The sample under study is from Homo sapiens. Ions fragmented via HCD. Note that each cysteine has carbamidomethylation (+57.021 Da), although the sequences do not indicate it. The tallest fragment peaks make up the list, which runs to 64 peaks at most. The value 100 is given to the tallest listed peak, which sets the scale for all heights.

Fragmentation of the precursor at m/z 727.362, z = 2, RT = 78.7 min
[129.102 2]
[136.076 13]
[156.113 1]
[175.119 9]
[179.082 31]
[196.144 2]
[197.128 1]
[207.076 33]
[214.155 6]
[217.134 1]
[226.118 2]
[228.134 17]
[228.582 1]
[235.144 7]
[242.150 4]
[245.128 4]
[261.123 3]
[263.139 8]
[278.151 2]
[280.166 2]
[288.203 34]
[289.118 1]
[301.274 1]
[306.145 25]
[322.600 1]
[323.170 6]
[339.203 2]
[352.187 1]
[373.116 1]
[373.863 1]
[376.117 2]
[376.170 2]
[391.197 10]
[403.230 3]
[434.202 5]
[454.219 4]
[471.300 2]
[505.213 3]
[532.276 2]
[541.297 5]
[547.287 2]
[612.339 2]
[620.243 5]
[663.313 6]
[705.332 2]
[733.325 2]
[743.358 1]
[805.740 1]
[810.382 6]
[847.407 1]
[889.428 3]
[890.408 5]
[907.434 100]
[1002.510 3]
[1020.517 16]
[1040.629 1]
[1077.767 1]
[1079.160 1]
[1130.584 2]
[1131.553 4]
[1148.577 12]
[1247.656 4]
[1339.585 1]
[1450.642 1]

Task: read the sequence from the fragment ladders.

The precursor appears at m/z 727.362 with charge 2+; its neutral mass is 1452.709 Da.

y series (read from the C-terminus; start 19.018, water plus a proton):
y1 175.119: +156.101 = R
y2 288.203: +113.084 = L/I
y3 403.230: +115.027 = D
y4 532.276: +129.046 = E
y5 663.313: +131.037 = M
y6 810.382: +147.069 = F
y7 907.434: +97.052 = P
y8 1020.517: +113.083 = L/I
y9 1148.577: +128.060 = Q
y10 1247.656: +99.079 = V
The gap from the last y ion to the whole peptide (MH+) is 206.06, which corresponds to Y with the terminal +43.01

In the b series, reading runs from the N-terminus and begins at a proton (1.007):
b1 207.076: +206.069 = Y with the terminal +43.01
b2 306.145: +99.069 = V
b3 434.202: +128.057 = Q
b4 547.287: +113.085 = L/I

For the matched peptide, [Carbamyl]-YVQLPFMEDLR, the calculated mass is 1452.707 Da. Note that the steps do not separate L from I.

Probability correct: 99%
Fragment ions:
mz,ion
175.119,y1
288.203,y2
403.230,y3
532.276,y4
663.313,y5
810.382,y6
907.434,y7
454.219,y7(2+)
1020.517,y8
1148.577,y9
1247.656,y10
207.076,b1
306.145,b2
434.202,b3
547.287,b4
889.428,y7-H2O
890.408,y7-NH3
1002.510,y8-H2O
1131.553,y9-NH3
179.082,a1
278.151,a2
214.155,int(QL-CO)
217.134,int(PF-CO)
228.134,int(VQ)
242.150,int(QL)
245.128,int(PF)
339.203,int(QLP)
376.117,int(MED)
376.170,int(PFM)
505.213,int(PFME)
620.243,int(PFMED)
733.325,int(PFMEDL)
136.076,immonium Y